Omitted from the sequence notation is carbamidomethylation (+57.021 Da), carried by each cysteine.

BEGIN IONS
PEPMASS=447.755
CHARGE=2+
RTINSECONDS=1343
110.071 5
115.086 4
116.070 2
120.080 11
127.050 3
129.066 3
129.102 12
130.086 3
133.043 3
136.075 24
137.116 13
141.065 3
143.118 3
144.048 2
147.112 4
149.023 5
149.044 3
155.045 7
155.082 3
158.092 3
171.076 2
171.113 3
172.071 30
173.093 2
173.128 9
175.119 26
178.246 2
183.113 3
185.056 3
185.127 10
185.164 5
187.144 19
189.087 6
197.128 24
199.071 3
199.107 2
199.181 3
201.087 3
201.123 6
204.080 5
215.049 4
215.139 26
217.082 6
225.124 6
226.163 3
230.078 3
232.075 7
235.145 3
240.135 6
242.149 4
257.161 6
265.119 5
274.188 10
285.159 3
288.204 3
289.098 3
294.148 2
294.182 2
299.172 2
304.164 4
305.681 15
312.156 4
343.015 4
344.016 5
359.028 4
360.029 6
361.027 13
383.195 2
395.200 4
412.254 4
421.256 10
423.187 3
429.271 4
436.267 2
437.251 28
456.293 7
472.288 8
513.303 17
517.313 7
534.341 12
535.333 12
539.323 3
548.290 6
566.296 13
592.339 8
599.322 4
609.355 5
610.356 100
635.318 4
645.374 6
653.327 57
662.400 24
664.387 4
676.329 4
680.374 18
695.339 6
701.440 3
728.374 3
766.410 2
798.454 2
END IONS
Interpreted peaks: 185.127 = y1 +R[Label:13C(6)15N(4)] | 299.172 = y2 +N | 412.254 = y3 +L | 513.303 = y4 +T | 610.356 = y5 +P | 305.681 = y5^2 | 172.071 = b2 +GN | 285.159 = b3 +I | 592.339 = y5-18 | 155.045 = b2-17 | 257.161 = a3
ID: GNIPTLNR[Label:13C(6)15N(4)]
Conf.: almost certain
Molecular formula: C31[13C]6H65N9[15N]4O12
Calculated monoisotopic mass: 893.4958 Da
Share of listed intensity explained: 25%
Bond coverage: 6 of 7
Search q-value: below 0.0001
Source protein: Acetyl-CoA carboxylase 1 (ACACA, Q13085)
Taxon: Homo sapiens
Residues the ladder does not order: G1-N2

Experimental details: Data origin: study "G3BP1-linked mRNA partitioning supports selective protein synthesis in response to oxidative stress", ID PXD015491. In terms of species, the sample is from Homo sapiens. Sample details: strain: PC-3; material: cells; extract: streptavidin pull-down of APEX-biotinylated proteins; silac mix: light empty-vector APEX control and heavy APEX-G3BP1. Proteins were proteolysed with trypsin. Fragmentation was carried out by HCD, with Orbitrap Fusion Lumos as the instrument.